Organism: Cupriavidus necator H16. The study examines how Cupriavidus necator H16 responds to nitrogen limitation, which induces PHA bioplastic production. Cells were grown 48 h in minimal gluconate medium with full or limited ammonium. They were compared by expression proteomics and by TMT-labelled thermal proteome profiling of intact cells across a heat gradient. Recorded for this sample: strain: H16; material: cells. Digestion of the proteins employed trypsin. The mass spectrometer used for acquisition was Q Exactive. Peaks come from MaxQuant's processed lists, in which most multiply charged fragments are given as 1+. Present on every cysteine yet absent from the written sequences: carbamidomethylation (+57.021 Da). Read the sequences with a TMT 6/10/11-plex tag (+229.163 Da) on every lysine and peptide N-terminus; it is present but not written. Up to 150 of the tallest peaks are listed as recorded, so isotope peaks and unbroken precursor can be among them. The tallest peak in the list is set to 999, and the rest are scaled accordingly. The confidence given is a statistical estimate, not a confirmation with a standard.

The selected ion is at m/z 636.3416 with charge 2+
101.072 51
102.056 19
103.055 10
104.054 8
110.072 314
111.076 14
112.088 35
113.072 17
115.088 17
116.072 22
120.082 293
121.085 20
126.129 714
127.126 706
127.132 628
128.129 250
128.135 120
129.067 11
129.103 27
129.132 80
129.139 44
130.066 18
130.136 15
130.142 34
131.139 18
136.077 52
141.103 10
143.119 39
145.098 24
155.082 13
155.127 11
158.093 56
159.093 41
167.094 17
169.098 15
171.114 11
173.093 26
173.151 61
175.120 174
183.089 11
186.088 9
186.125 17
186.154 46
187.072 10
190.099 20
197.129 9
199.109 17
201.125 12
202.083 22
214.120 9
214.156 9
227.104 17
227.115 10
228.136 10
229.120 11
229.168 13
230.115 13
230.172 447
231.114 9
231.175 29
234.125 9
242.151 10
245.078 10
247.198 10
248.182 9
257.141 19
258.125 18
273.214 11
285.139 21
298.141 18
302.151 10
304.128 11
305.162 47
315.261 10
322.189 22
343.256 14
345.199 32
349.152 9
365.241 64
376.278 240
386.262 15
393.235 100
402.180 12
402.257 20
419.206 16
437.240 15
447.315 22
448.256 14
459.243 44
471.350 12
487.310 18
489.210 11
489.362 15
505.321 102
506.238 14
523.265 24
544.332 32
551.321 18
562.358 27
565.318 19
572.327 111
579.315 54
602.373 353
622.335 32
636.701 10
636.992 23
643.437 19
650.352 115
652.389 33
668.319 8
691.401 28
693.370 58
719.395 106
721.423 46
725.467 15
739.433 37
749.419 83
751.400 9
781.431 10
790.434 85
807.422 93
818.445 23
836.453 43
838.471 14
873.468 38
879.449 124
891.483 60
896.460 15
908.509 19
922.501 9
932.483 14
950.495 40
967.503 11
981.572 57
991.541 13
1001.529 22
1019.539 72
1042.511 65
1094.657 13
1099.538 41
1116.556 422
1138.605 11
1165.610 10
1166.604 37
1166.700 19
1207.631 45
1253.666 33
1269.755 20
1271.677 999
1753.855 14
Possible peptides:
1) YWAVSNFR (99%)
Chemical formula: C58[13C]4H87N14[15N]O14; Monoisotopic mass: 1270.6661 Da; Precursor error: +2.0 ppm; Backbone bonds with an ion: 7 of 7; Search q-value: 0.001; Organism: Cupriavidus necator
What each peak is: 175.12 (y1); 322.19 (y2); 523.27 (y4); 622.34 (y5); 693.37 (y6); 879.45 (y7); 393.24 (b1); 579.32 (b2); 650.35 (b3); 749.42 (b4); 836.45 (b5); 950.50 (b6); 158.09 (y1-NH3); 305.16 (y2-NH3); 419.21 (y3-NH3); 506.24 (y4-NH3); 818.45 (b5-H2O); 932.48 (b6-H2O); 365.24 (a1); 551.32 (a2); 721.42 (a4); 922.50 (a6); 1271.68 (precursor); 349.15 (int. SNF); 112.09 (imm. R-NH3); 120.08 (imm. F); 136.08 (imm. Y); 159.09 (imm. W); 230.17 (whole tag); 126.13 (reporter); 127.13 (reporter); 127.13 (reporter); 128.13 (reporter); 128.14 (reporter); 129.13 (reporter); 129.14 (reporter); 130.14 (reporter); 130.14 (reporter); 131.14 (reporter); 121.09 (imm. F M+1); 231.18 (whole tag M+1)